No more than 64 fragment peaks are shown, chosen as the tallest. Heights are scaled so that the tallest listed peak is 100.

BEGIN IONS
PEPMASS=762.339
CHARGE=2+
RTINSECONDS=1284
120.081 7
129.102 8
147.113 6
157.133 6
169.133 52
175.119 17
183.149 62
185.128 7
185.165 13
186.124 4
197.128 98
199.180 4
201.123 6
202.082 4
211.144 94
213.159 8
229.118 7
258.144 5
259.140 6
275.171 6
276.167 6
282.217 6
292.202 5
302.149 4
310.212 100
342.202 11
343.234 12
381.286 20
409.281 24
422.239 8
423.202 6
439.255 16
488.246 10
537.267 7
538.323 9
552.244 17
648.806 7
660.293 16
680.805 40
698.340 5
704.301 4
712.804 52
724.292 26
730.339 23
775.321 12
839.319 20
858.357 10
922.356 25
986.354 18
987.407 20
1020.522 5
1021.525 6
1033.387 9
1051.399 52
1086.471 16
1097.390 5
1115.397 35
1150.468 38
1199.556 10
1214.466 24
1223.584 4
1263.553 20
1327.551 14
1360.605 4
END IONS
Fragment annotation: a2 at 169.133, y1 at 175.119, int(PL-CO) at 183.149, int(LV-CO) at 185.165, b2 at 197.128, int(VE-CO) at 201.123, int(PL) at 211.144, int(LV) at 213.159, int(VE) at 229.118, y2-NH3 at 259.140, y2 at 276.167, a3 at 282.217, b3-H2O at 292.202, b3 at 310.212, int(LVE) at 342.202, a4 at 381.286, b4 at 409.281, y3 at 423.202, int(PLVE) at 439.255, y4-CH4SO at 488.246, b5 at 538.323, y4 at 552.244, y6-CH4SO at 660.293, y12-CH4SO++ at 680.805, y12++ at 712.804, y6 at 724.292, precursor-CH4SO++ at 730.339, y7-CH4SO at 775.321, y7 at 839.319, y8-CH4SO at 922.356, y8 at 986.354, y9-CH4SO at 1051.399, y9-H2O at 1097.390, y9 at 1115.397, y10-CH4SO at 1150.468, y10 at 1214.466, y11-CH4SO at 1263.553, y11 at 1327.551, y12-CH4SO at 1360.605
Plausible peptides:
* VPLVEM(ox)DGDEM(ox)TR - 99%
PTMs: oxidation on M6 and oxidation on M11 | Chemical formula: C61H102N16O25S2 | Calculated monoisotopic mass: 1522.6643 Da | Bonds covered: 11 of 12 | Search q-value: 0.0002 | Source protein: Isocitrate dehydrogenase [NADP] (Cthe_0285, A3DC45) | Position in protein: 8-20

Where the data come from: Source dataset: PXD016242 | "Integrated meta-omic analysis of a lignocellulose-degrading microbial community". Protease: trypsin. Fragment spectra were generated by HCD and measured on Q Exactive.